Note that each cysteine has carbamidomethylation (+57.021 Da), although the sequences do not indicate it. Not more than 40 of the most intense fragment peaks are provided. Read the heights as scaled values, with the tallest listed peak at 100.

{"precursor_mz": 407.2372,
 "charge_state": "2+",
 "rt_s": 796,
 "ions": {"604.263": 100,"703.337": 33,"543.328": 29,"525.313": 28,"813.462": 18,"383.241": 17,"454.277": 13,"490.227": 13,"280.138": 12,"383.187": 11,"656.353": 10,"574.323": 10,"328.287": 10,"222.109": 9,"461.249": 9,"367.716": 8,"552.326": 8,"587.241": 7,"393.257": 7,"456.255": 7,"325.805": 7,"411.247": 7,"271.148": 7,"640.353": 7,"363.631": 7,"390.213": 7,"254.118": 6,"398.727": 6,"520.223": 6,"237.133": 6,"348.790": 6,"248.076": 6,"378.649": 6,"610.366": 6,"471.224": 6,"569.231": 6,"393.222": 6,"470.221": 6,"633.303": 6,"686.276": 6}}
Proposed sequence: none found
Measured neutral mass: 812.460 Da

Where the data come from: The sample derives from Caulobacter vibrioides NA1000. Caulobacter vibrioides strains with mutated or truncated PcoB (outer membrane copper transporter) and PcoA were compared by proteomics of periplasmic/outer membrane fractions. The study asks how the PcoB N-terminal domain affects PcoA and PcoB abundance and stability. Conditions of this sample: strain: NA1000; medium: PYE. The digestion used trypsin. The instrument used was timsTOF Pro.